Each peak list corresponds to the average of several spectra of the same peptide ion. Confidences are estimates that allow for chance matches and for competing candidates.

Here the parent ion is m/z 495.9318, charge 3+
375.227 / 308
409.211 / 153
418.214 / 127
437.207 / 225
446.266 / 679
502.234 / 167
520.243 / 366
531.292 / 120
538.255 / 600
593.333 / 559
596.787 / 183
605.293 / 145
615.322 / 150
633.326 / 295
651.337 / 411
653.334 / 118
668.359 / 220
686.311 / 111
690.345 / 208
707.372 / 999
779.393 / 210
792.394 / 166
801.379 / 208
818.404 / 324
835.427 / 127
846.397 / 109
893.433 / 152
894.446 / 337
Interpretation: EHGLTLQNFASIR
Confidence in the match: confident, 99%
Theoretical neutral mass: 1484.7736 Da; Stretches of unproven order: E1-L4, S11-R13
Peak annotations: 707.372 (y6), 446.266 (y4), 538.255 (b5), 593.333 (y5), 651.337 (b6), 520.243 (b5-H2O), 818.404 (y7-NH3), 375.227 (y3), 633.326 (b6-H2O), 437.207 (b4), 779.393 (b7), 690.345 (y6-NH3), 409.211 (y7-H2O 2+), 893.433 (b8), 835.427 (y7), 418.214 (y7 2+)

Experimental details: The sample was sourced from Zea mays. Fragmentation was done with CID.